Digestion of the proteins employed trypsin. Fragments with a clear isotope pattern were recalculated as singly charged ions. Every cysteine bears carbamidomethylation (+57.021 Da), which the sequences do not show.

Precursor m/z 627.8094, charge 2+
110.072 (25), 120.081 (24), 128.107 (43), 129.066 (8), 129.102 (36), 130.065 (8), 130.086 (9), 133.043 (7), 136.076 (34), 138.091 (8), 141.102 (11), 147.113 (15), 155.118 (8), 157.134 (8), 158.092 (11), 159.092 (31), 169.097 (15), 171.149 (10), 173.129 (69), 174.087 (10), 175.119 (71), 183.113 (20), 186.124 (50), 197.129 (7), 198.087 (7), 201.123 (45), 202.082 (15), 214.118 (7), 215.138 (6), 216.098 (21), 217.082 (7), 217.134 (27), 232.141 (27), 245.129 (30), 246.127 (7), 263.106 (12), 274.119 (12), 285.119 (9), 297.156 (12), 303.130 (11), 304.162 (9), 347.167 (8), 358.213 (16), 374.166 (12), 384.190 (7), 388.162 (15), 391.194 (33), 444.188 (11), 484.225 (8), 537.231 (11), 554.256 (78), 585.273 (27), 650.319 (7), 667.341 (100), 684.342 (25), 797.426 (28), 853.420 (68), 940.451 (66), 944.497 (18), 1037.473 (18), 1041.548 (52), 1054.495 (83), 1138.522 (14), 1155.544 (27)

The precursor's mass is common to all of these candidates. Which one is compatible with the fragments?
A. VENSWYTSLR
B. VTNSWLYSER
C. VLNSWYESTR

Answer: B
Matched b and y ions per candidate: 2 for A, 10 for B and 2 for C.

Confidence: 99%
Marked peaks: 667.341 (y5) | 1054.495 (y8) | 554.256 (y4) | 175.119 (y1) | 173.129 (a2) | 853.420 (y6) | 940.451 (y7) | 201.123 (b2) | 136.076 (imm(Y)) | 391.194 (y3) | 159.092 (imm(W)) | 1155.544 (y9) | 216.098 (internal TN) | 183.113 (b2-H2O) | 1037.473 (y8-NH3) | 202.082 (internal NS) | 388.162 (internal NSW) | 1138.522 (y9-NH3) | 274.119 (internal SW) | 374.166 (y3-NH3) | 297.156 (b3-H2O) | 303.130 (internal TNS) | 537.231 (y4-NH3) | 158.092 (y1-NH3) | 174.087 (internal NS-CO) | 285.119 (internal TNS-H2O) | 304.162 (y2) | 217.082 (internal SE) | 650.319 (y5-NH3) | 384.190 (b4-H2O) | 198.087 (internal TN-H2O)